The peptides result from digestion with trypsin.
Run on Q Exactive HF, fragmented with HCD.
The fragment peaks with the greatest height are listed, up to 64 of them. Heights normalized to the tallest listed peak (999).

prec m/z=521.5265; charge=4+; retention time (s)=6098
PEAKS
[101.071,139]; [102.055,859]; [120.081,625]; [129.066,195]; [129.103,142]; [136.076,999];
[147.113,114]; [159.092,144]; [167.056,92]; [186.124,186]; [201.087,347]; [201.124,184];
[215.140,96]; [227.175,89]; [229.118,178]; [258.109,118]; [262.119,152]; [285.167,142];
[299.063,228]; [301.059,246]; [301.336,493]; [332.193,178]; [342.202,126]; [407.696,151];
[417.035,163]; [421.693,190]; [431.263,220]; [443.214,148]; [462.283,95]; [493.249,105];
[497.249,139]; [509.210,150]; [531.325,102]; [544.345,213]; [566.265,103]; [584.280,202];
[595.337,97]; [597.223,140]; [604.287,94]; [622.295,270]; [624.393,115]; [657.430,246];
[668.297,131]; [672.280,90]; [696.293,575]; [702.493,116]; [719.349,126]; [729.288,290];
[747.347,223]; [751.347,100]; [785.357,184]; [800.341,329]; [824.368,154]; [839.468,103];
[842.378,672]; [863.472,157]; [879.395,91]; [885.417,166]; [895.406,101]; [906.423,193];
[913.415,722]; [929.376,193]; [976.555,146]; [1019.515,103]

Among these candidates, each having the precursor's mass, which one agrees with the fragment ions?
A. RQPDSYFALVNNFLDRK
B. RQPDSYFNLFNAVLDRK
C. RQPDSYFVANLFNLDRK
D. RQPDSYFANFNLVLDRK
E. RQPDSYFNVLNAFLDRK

E, RQPDSYFNVLNAFLDRK.

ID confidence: very likely, 90%
Peak annotations: 147.113 (y_1); 531.325 (y_4); 863.472 (y_7); 976.555 (y_8); 595.337 (y_10^2); 285.167 (b_2); 497.249 (b_4); 584.280 (b_5); 747.347 (b_6); 129.103 (y_1-H2O); 566.265 (b_5-H2O); 719.349 (a_6); 101.071 (immonium Q); 120.081 (immonium F); 136.076 (immonium Y)